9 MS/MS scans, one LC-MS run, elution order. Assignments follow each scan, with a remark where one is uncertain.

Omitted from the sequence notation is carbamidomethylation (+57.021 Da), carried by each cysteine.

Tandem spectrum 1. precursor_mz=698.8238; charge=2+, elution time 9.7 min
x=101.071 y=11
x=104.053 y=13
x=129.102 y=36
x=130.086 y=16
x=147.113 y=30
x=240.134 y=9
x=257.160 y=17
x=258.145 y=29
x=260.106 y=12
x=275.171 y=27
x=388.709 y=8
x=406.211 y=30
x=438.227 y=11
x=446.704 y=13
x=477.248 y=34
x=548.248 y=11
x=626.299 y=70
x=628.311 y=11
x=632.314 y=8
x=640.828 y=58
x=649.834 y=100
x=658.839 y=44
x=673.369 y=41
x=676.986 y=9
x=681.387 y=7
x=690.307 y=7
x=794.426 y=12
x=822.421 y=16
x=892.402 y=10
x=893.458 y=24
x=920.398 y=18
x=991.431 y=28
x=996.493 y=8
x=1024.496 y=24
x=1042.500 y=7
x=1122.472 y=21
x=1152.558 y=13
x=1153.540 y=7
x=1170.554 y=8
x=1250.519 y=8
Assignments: {"p-H3PO4++": 649.834, "b7-H3PO4+": 626.299, "y6+": 673.369, "y1-H2O+": 129.102, "y4+": 477.248, "y3+": 406.211, "y1+": 147.113, "y2-NH3+": 258.145, "b10+": 991.431, "y2+": 275.171, "b11-H3PO4+": 1024.496, "b10-H3PO4+": 893.458, "b11+": 1122.472, "b9+": 920.398, "y2-H2O+": 257.160, "y1-NH3+": 130.086, "b9-H3PO4+": 822.421, "b12-H3PO4+": 1152.558, "immonium M": 104.053, "int MQ": 260.106, "immonium Q": 101.071, "a9+": 892.402, "p-NH3++": 690.307}
Candidates, best first:
- ARGQGSS[Phospho]PVAMQK, moderate
- ARGQGS[Phospho]SPVAMQK, very weak
Too few site-determining ions to place the modification firmly.
Observed mass: 1395.633 Da

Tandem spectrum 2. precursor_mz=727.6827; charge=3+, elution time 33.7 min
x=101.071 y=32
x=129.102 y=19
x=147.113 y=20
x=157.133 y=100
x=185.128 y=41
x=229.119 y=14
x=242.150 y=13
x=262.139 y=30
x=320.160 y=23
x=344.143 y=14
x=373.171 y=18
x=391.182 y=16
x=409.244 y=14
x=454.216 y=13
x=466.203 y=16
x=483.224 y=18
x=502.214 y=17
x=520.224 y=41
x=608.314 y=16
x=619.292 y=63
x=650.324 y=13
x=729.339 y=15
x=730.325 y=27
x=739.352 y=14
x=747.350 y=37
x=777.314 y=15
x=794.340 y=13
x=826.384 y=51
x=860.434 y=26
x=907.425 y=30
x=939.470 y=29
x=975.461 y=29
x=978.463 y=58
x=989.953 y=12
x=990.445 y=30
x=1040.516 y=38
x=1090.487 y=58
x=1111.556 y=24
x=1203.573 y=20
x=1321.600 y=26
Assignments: {"a2+": 157.133, "y5+": 619.292, "b9+": 978.463, "y9+": 1090.487, "b2+": 185.128, "y4+": 520.224, "y6+": 747.350, "immonium Q": 101.071, "b8+": 907.425, "y2+": 262.139, "y17-NH3++": 990.445, "y8+": 975.461, "y6-NH3+": 730.325, "b12+": 1321.600, "y7+": 860.434, "y10+": 1203.573, "y1+": 147.113, "y1-H2O+": 129.102, "y3-H2O+": 373.171, "y4-H2O+": 502.214, "y3+": 391.182, "int QEAH": 466.203, "y6-H2O+": 729.339, "int LD": 229.119, "int LDD": 344.143, "b8++": 454.216, "int LQ": 242.150, "b6+": 650.324, "y17-H2O++": 989.953}
Candidates, best first:
- ALQEAHQ[Deamidated]QALDDLQVEEDK, weak
- ALQEAHQQ[Deamidated]ALDDLQVEEDK, weak
Too few site-determining ions to place the modification firmly.
Observed mass: 2180.026 Da

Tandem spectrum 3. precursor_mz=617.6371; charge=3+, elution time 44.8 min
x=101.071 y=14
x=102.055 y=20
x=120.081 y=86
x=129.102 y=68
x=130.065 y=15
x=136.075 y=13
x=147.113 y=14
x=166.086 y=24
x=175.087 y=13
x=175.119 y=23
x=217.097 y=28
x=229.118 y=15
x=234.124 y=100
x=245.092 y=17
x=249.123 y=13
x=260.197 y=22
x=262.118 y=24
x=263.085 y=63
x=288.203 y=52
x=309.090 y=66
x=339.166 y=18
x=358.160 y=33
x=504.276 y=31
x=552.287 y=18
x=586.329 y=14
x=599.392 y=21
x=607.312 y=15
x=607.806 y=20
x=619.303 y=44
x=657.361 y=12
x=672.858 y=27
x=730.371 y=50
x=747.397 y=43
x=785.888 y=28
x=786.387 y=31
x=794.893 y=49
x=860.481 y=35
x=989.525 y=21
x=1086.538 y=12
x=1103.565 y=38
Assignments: {"a2+": 234.124, "immonium F": 120.081, "y2+": 288.203, "y12++": 730.371, "y13++": 794.893, "y5+": 619.303, "y6+": 747.397, "y9+": 1103.565, "y7+": 860.481, "int EDL": 358.160, "y4+": 504.276, "y13-H2O++ isotope": 786.387, "y13-H2O++": 785.888, "y11++": 672.858, "b2+": 262.118, "y1+": 175.119, "y8+": 989.525, "immonium E": 102.055, "y10-NH3++": 607.806, "y9++": 552.287, "b2-NH3+": 245.092, "int DL": 229.118, "y10-H2O++": 607.312, "immonium Q": 101.071, "y9-NH3+": 1086.538}
Candidates, best first:
- NFEDLQNEIKDSEIR picked at isotope +1, very strong
Intensity explained: 68%; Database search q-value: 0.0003; Observed mass: 1849.889 Da (M+1 peak)

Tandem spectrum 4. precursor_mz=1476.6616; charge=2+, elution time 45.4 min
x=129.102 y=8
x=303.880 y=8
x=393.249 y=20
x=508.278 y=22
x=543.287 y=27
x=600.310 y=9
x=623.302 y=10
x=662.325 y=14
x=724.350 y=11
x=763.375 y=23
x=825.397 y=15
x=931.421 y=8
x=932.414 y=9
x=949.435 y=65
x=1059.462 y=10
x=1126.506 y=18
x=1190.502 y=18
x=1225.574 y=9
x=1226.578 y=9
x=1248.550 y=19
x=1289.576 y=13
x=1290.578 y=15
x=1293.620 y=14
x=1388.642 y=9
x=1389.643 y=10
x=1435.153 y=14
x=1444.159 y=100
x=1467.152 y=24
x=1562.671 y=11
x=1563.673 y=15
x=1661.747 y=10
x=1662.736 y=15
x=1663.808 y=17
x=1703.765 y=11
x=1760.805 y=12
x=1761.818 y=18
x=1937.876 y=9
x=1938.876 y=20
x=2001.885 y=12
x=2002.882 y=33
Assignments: {"b10+": 949.435, "y18+ isotope": 2002.882, "b6+": 543.287, "p-NH3++": 1467.152, "b8+": 763.375, "y4+": 508.278, "y3+": 393.249, "y18-CH4SO+ isotope": 1938.876, "b13+": 1248.550, "y10+": 1190.502, "y10-CH4SO+": 1126.506, "b18+ isotope": 1761.818, "b17+ isotope": 1662.736, "y7+": 825.397, "b16+ isotope": 1563.673, "y11+ isotope": 1290.578, "y11+": 1289.576, "b18+": 1760.805, "y18+": 2001.885, "y6+": 724.350, "b16+": 1562.671, "y9+": 1059.462, "y12+ isotope": 1389.643, "y5+": 623.302, "b17+": 1661.747, "b10-NH3+": 932.414, "y11-CH4SO+ isotope": 1226.578, "y12+": 1388.642, "b7+": 600.310, "y18-CH4SO+": 1937.876, "y11-CH4SO+": 1225.574, "y1-H2O+": 129.102, "b10-H2O+": 931.421}
Candidates, best first:
- SKGGNVGYGEPSDQADVVMSM[Oxidation]TTDDFVK picked at isotope +2, strong
Intensity explained: 75%; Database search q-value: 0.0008; Observed mass: 2951.309 Da (M+2 peak)

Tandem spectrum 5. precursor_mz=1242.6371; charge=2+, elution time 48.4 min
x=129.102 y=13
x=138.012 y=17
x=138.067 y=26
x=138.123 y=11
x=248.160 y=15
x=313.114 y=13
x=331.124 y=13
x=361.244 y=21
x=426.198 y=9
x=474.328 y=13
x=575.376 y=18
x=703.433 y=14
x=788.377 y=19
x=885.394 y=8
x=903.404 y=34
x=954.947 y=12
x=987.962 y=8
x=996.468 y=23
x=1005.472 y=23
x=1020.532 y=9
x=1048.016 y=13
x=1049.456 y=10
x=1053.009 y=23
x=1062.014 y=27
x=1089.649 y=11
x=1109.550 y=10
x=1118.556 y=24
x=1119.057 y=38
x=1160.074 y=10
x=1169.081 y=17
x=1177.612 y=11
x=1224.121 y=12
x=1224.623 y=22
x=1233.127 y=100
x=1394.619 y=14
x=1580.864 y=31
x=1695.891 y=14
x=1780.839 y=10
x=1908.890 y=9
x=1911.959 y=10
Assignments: {"p-H2O++": 1233.127, "b20++ isotope": 1119.057, "b8+": 903.404, "y14+": 1580.864, "b19++": 1062.014, "b20++": 1118.556, "b18++": 1005.472, "b18-H2O++": 996.468, "b19-H2O++": 1053.009, "y3+": 361.244, "b7+": 788.377, "y5+": 575.376, "b21++": 1169.081, "y2+": 248.160, "y6+": 703.433, "b12+": 1394.619, "y15+": 1695.891, "y1-H2O+": 129.102, "b3+": 331.124, "b3-H2O+": 313.114, "y4+": 474.328, "b17++": 954.947, "y21++": 1177.612, "y10+": 1089.649, "y17+": 1911.959, "b16+": 1780.839, "b20-H2O++": 1109.550, "b21-H2O++": 1160.074, "b4-H2O+": 426.198, "b17+": 1908.890, "y18++": 1020.532, "b8-H2O+": 885.394}
Candidates, best first:
- ENSLKTDDYGRDLSSVQTLLTK picked at isotope +1, very strong
Intensity explained: 84%; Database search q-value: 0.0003; Observed mass: 2483.260 Da (M+1 peak)

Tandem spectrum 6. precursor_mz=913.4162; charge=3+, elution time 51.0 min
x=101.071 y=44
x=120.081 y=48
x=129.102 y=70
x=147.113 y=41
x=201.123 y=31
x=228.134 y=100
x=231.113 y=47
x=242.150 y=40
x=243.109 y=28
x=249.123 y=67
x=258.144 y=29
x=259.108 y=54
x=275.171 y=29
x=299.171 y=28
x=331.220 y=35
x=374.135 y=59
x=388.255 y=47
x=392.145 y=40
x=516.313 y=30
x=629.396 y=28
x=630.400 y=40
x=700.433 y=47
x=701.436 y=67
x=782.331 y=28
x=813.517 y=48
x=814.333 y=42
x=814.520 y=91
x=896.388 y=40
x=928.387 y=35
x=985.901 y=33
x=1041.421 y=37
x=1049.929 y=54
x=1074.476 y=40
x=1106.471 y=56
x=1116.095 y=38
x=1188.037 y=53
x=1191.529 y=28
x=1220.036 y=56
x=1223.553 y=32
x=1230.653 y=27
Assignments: {"b3+": 228.134, "y18++": 1106.471, "y21++": 1220.036, "y17++": 1049.929, "y21-CH4SO++": 1188.037, "a2+": 101.071, "y13++": 814.333, "y15-CH4SO++": 896.388, "y18-CH4SO++": 1074.476, "int AVA": 242.150, "y17-NH3++": 1041.421, "y2+": 331.220, "y15++": 928.387, "y16++": 985.901, "y13-CH4SO++": 782.331, "y20++": 1191.529, "b4+": 299.171}
Candidates, best first:
- GAVAGGLIQDLDNCSVM[Oxidation]AVDCEDRR picked at isotope +1, strong
Intensity explained: 42%; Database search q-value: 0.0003; Observed mass: 2737.227 Da (M+1 peak)

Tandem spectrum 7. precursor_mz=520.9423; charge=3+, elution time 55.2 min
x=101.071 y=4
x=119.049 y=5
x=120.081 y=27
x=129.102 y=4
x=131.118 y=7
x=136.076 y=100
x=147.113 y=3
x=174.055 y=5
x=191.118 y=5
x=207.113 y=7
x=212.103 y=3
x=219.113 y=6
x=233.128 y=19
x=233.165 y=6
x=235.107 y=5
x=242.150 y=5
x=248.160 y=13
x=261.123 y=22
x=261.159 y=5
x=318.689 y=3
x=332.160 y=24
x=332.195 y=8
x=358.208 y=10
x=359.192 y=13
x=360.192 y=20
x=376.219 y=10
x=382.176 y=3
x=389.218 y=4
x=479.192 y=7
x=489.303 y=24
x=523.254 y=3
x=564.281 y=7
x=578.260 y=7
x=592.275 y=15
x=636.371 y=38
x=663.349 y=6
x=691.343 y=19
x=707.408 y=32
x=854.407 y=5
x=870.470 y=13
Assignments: {"immonium Y": 136.076, "y5+": 636.371, "y6+": 707.408, "immonium F": 120.081, "b2+": 332.160, "y4+": 489.303, "int PY": 261.123, "int PYV": 360.192, "b5+": 691.343, "int PY-CO": 233.128, "b4+": 592.275, "y7+": 870.470, "y2+": 248.160, "y3-NH3+": 359.192, "y3-H2O+": 358.208, "y3+": 376.219, "int AFL": 332.195, "int W[Dioxidation]PYV": 578.260, "a4+": 564.281, "int W[Dioxidation]PY": 479.192, "int YA-CO": 207.113, "int FL-CO": 233.165, "a5+": 663.349, "int AF": 219.113, "b6+": 854.407, "int AF-CO": 191.118, "int LQ": 242.150, "int YA": 235.107, "int FL": 261.159, "y1-H2O+": 129.102, "int FLQ": 389.218, "immonium Q": 101.071, "int PYVY": 523.254, "y1+": 147.113, "int YAF": 382.176, "y5++": 318.689}
Candidates, best first:
- IW[Dioxidation]PYVYAFLQTK, strong
Intensity explained: 96%; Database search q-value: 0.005; Observed mass: 1559.805 Da

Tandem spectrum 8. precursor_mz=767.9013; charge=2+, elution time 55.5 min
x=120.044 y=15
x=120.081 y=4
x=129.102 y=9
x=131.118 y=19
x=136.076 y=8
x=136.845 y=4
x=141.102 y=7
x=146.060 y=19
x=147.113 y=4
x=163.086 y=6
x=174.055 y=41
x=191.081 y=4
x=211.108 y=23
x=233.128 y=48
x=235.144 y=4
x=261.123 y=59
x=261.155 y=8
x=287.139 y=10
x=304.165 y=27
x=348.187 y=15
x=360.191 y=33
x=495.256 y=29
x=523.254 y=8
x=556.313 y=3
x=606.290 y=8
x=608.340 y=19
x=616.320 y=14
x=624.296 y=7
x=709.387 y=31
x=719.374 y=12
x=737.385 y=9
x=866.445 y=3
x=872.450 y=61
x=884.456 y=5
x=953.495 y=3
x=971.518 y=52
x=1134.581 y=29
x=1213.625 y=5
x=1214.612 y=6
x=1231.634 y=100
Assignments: {"y10+": 1231.634, "y7+": 872.450, "int PY": 261.123, "y8+": 971.518, "int PY-CO": 233.128, "int PYV": 360.191, "y6+": 709.387, "y9+": 1134.581, "y4+": 495.256, "b2+": 304.165, "y5+": 608.340, "y3+": 348.187, "y10++": 616.320, "int PYVYTL": 737.385, "y1-H2O+": 129.102, "y2+": 261.155, "int PYVY": 523.254, "immonium Y": 136.076, "y10-NH3+": 1214.612, "y10-H2O+": 1213.625, "y1+": 147.113, "immonium F": 120.081}
Candidates, best first:
- IW[Trp->Kynurenin]PYVYTLFSNK, strong
Intensity explained: 75%; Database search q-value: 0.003; Observed mass: 1533.788 Da

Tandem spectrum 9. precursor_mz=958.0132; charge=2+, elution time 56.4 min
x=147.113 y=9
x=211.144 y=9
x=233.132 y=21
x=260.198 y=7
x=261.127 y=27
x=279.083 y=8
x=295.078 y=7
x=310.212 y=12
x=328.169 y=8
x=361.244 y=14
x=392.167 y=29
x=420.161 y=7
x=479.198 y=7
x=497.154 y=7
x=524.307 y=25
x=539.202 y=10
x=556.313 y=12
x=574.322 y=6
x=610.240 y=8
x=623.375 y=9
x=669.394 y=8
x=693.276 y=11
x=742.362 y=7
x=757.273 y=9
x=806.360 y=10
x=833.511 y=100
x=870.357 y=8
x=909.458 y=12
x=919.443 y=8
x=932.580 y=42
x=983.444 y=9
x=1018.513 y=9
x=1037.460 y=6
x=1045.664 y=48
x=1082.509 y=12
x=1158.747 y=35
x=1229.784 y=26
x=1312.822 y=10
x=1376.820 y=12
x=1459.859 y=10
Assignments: {"y7+": 833.511, "y9+": 1045.664, "y8+": 932.580, "y10+": 1158.747, "b3+": 392.167, "b2+": 261.127, "y11+": 1229.784, "y4+": 524.307, "a2+": 233.132, "y3+": 361.244, "b9+": 1082.509, "int LVP": 310.212, "b6-CH4SO+": 693.276, "b7-CH4SO+": 806.360, "int LMMM[Dioxidation]": 539.202, "b9-CH4SO+": 1018.513, "b8+": 983.444, "y5+": 623.375, "int PL": 211.144, "b6+": 757.273, "y1+": 147.113, "b7+": 870.357, "b3-CH4SO+": 328.169, "b8-CH4SO+": 919.443, "int MMM[Dioxidation]A": 497.154, "int MM[Dioxidation]": 295.078, "y2+": 260.198, "int MM[Dioxidation]AL": 479.198, "int PLVYT": 574.322}
Candidates, best first:
- M[Oxidation]LMMM[Dioxidation]ALLVPLVYTIK, weak
- M[Oxidation]LMM[Dioxidation]MALLVPLVYTIK, very weak
- MLMM[Dioxidation]M[Oxidation]ALLVPLVYTIK, very weak
Too few site-determining ions to place the modification firmly.
Observed mass: 1914.012 Da

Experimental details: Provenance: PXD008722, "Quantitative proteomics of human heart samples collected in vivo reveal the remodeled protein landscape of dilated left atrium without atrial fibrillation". The sample was taken from Homo sapiens. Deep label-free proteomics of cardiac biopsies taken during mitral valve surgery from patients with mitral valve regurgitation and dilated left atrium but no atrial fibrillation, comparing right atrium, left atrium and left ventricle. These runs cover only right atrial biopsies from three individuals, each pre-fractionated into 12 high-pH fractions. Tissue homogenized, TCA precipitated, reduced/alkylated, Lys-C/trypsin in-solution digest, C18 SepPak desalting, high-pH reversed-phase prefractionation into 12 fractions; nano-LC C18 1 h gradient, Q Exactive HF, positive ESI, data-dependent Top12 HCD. Conditions of this sample: material: right atrium biopsy; clinical group: mitral valve regurgitation; fraction: 8. Enzyme used for proteolysis: trypsin. The peptide ions were fragmented by HCD.